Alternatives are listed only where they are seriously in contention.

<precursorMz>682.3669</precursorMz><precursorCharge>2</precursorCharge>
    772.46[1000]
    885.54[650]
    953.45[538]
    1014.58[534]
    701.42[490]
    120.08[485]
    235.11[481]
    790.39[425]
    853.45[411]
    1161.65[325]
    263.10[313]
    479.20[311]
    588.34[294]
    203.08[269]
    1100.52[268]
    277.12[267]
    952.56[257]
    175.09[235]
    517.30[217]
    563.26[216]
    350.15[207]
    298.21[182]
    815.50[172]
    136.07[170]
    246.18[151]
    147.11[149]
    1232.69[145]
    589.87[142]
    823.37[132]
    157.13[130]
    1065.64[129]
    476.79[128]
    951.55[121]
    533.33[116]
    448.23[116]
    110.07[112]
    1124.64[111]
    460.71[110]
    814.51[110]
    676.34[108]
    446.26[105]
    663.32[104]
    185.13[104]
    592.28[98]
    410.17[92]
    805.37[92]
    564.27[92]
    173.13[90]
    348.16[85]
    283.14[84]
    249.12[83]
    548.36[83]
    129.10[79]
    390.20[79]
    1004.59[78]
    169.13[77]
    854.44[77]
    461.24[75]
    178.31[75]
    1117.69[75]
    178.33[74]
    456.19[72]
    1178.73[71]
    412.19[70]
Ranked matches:
#1 MAFEIALAAAEVK (prob. 99%)
Formula: C62H102N14O18S
Precursor mass error: -1.8 ppm
Share of listed intensity explained: 53%
Backbone bonds with an ion: 11 of 12
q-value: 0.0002
Neutral mass: 1362.719 Da
Order taken from the database: A10-E11
Identified fragments: Imm-F (120.08), y(1)-H2O (129.10), y(1) (147.11), int. IA-CO (157.13), a(2) (175.09), int. IA (185.13), b(2) (203.08), y(2) (246.18), int. FE-CO (249.12), int. FE (277.12), int. IAL (298.21), int. AFE (348.16), b(3) (350.15), y(4) (446.26), int. AFEI (461.24), b(4) (479.20), y(5) (517.30), y(6) (588.34), b(5) (592.28), b(6) (663.32), y(7) (701.42), y(8) (772.46), y(9) (885.54), y(10) (1014.58), y(11) (1161.65), y(12) (1232.69)

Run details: Species in the dataset: Yarrowia lipolytica and Rhodotorula toruloides. The sample: strain: IFO0880; material: cells; method: label-free data-dependent acquisition, Orbitrap Fusion Lumos. Digestion protease: trypsin. The fragmentation method was HCD.